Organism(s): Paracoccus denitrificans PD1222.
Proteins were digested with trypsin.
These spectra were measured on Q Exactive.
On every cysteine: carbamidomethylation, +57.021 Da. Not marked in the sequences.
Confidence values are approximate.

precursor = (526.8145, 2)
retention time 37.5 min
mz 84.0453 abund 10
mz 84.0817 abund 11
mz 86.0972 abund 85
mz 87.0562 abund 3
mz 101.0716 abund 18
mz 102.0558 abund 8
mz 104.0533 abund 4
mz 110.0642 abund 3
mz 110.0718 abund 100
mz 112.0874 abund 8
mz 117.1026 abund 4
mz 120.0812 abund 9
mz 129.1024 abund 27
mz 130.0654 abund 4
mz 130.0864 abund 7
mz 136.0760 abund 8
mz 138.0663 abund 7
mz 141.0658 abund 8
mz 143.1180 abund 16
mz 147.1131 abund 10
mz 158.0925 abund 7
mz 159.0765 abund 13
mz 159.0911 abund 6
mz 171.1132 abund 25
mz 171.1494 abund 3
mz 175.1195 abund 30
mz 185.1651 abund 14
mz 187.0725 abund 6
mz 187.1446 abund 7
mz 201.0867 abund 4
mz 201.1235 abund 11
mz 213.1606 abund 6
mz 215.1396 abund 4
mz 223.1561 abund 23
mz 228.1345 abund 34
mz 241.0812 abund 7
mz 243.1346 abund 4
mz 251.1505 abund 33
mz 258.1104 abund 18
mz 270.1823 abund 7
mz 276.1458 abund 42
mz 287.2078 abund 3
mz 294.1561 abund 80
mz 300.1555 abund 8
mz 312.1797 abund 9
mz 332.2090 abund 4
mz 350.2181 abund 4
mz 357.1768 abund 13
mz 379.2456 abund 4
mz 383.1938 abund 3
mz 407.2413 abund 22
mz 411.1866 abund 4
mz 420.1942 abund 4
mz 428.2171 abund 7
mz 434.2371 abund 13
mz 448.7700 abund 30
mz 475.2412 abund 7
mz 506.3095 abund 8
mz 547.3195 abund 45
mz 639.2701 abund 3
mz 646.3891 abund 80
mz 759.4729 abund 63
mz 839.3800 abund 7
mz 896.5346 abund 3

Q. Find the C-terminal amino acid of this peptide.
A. That is arginine (R).

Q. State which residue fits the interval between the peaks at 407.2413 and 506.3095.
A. The spacing of 99.0682 matches valine (V), whose residue mass is 99.0684.

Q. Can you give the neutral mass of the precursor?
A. Multiplying (m/z − 1.00728) by 2 gives a neutral mass of 1051.614 Da.

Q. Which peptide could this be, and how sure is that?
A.
1. GVHLVLSTAR: 99%

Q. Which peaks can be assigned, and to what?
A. imm. H 110.0718; imm. L/I 86.0972; y6 646.3891; b3 294.1561; y7 759.4729; y5 547.3195; b3-H2O 276.1458; int HL 251.1505; y8++ 448.7700; y1 175.1195; a2 129.1024; int HL-CO 223.1561; b4 407.2413; int LV-CO 185.1651; y4 434.2371; int LS 201.1235; imm. R-NH3 112.0874; b5 506.3095; y1-NH3 158.0925; int LV 213.1606; int VHL 350.2181; a4 379.2456; y8 896.5346

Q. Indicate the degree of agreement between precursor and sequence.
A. The error is +0.6 ppm, given a calculated m/z of 526.8142.